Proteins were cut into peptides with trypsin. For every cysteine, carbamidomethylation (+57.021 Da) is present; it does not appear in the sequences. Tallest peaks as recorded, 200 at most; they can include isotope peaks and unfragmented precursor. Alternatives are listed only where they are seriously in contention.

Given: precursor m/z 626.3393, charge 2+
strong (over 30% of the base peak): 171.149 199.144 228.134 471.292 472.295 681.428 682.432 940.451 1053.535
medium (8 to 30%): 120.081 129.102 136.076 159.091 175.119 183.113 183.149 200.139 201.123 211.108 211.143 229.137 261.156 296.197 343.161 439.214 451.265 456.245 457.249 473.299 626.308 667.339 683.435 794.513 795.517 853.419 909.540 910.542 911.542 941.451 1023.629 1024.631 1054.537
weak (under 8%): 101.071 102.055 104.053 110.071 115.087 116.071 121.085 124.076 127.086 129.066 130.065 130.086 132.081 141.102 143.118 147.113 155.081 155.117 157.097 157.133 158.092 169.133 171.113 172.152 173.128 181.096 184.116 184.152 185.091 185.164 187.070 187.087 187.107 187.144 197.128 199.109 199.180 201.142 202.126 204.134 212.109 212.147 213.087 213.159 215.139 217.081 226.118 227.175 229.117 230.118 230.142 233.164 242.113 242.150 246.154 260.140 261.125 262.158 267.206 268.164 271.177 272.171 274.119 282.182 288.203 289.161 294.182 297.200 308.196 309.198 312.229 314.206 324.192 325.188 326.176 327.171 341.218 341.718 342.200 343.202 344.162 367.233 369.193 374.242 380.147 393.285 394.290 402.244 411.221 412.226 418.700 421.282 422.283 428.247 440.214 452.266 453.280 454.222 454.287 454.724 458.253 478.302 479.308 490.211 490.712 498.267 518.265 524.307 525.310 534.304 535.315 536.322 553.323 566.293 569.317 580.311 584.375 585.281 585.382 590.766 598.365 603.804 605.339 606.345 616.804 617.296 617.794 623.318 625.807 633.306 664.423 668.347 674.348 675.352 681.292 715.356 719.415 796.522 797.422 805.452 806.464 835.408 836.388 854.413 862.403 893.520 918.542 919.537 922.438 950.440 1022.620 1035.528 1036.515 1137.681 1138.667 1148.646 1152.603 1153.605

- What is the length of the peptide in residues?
  Length: 10 residues.

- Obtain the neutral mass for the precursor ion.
  1250.664 Da, found by subtracting 1.00728 from the m/z and multiplying the difference by 2.

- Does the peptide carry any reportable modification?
  Negative.

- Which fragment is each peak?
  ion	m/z
y1 +R	175.12
y2 +L	288.20
y3 +Y	451.27
y4 +D	566.29
y5 +T	667.34
y6 +W	853.42
y7 +S	940.45
y8 +L	1053.54
y9 +V	1152.60
b2 +VV	199.14
b3 +L	312.23
y1-NH3	158.09
y2-NH3	271.18
y6-H2O	835.41
y6-NH3	836.39
y6-NH3++	418.70
y7-H2O	922.44
y8-H2O	1035.53
y8-NH3	1036.52
y8-H2O++	518.27
a2	171.15
internal TDY	380.15
imm Y	136.08
imm W	159.09
a2 M+1	172.15
y3 M+1	452.27
y5 M+1	668.35
y7 M+1	941.45
y8 M+1	1054.54
y9 M+1	1153.61

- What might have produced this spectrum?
  #1 VVLSWTDYLR [99%]
Likely co-fragmented peptide: INIDIPLPLGGK, 2+, precursor 625.38. Ions: y1 147.11, y2 204.13, b2 228.13, y3 261.16, b3 341.22, y4 374.24, b4 456.25, y5 471.29, y6 584.38, y7 681.43, y8 794.51, y9 909.54, y10 1022.62